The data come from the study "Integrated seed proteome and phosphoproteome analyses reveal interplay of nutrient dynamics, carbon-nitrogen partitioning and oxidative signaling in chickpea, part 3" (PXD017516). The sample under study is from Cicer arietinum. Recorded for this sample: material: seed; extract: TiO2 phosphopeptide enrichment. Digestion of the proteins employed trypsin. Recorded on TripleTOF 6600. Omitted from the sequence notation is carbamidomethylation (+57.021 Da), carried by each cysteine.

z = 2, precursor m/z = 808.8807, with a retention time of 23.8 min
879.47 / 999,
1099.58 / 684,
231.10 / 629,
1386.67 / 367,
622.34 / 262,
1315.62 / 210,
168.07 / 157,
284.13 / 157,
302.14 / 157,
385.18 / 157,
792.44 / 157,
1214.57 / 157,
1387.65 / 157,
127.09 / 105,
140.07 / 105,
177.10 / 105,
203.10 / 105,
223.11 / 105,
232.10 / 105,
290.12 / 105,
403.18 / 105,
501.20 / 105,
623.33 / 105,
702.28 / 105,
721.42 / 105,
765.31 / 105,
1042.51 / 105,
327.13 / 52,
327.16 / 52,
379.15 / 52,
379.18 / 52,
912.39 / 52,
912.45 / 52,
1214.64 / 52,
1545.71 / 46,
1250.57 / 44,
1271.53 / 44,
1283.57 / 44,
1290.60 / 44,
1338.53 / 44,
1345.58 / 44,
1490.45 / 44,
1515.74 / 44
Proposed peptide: TEATDGYSAVQVGYR [0.99]
Modified residues: none | Formula: C69H105N19O26 | Calculated monoisotopic mass: 1615.7478 Da | Mass error: -0.6 ppm | Share of listed intensity explained: 64% | Bond coverage: 7 of 14 | Species: Cicer arietinum | Precursor neutral mass: 1615.747 Da
Ion assignments: 622.34 y5+; 792.44 y7+; 879.47 y8+; 1099.58 y10+; 1214.57 y11+; 1315.62 y12+; 1386.67 y13+; 231.10 b2+; 302.14 b3+; 403.18 b4+; 284.13 b3-H2O+; 385.18 b4-H2O+; 203.10 a2+